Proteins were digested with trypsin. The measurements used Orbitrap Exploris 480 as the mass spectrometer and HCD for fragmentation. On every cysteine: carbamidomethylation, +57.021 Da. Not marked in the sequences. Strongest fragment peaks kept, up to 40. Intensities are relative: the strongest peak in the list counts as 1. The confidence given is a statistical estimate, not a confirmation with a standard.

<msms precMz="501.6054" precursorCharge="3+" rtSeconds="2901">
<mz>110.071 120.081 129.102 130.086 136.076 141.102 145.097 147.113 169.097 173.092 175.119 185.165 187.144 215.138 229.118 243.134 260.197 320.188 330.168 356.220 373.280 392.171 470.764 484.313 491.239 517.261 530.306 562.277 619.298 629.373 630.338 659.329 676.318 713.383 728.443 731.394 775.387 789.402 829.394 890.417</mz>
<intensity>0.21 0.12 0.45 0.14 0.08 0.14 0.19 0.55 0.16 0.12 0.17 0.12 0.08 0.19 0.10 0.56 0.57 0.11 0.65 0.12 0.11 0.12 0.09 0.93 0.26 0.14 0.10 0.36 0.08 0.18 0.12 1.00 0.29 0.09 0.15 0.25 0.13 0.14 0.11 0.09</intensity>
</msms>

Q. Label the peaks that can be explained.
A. y1 (175.12), y3 (392.17), y4 (491.24), y5 (562.28), y6 (659.33), y6^2+ (330.17), b2 (215.14), b7 (731.39), b7-H2O (713.38), a2 (187.14)

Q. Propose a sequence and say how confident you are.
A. TLKETSALPAVCGR
Reliability: confident, 99%

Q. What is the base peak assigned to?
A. Assignment for m/z 659.329: y6, i.e. the last 6 residues (PAVCGR), charge 1+.

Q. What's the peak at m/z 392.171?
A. What appears at m/z 392.171 is y3, namely the last 3 residues (CGR), charge 1+.

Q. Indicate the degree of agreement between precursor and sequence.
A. Since the calculated m/z is 501.6047, the error works out to +1.4 ppm.